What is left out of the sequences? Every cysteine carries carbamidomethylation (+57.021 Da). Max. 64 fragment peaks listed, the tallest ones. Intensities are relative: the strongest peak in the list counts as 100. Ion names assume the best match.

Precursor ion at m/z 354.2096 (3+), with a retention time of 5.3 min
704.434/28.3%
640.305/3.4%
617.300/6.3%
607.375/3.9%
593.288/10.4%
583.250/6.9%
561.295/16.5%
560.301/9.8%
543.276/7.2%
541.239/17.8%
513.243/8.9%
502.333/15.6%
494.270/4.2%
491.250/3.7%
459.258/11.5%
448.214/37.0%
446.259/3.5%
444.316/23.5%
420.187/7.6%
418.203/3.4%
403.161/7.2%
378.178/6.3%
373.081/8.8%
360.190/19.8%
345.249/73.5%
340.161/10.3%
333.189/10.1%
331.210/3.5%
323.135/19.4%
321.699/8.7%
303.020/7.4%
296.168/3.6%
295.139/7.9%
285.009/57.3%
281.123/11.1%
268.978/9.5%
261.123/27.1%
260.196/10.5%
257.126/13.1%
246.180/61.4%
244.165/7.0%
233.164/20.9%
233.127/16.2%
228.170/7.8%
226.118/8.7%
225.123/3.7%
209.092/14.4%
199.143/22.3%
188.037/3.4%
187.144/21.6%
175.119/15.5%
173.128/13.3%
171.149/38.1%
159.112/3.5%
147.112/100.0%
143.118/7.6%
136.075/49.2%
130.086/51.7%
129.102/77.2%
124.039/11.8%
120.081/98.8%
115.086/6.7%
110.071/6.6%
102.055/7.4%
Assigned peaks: y1-H2O 129.102, y1-NH3 130.086, Imm-Y 136.075, y1 147.112, y3++ 173.128, y2-H2O 228.170, y2 246.180, b3-NH3 340.161, y3 345.249, int. PYV 360.190, y4 444.316, int. PYVV 459.258, y5 607.375, b5 617.300, y6 704.434
Proposed sequence: NNKPYVVVK (very high, 99%)
Molecular formula: C49H81N13O13 | Calculated monoisotopic mass: 1059.6077 Da | Mass error: -0.7 ppm | Share of listed intensity explained: 44% | Order not shown by the fragments: N1-K3

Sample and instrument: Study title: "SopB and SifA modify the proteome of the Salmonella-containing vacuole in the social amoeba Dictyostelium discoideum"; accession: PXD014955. The study's record names Dictyostelium discoideum and Salmonella enterica subsp. enterica serovar Typhimurium str. 14028S. The sample: fraction: gel slice 4. Proteins were cut into peptides with trypsin. MS2 spectra: HCD, acquired on Q Exactive.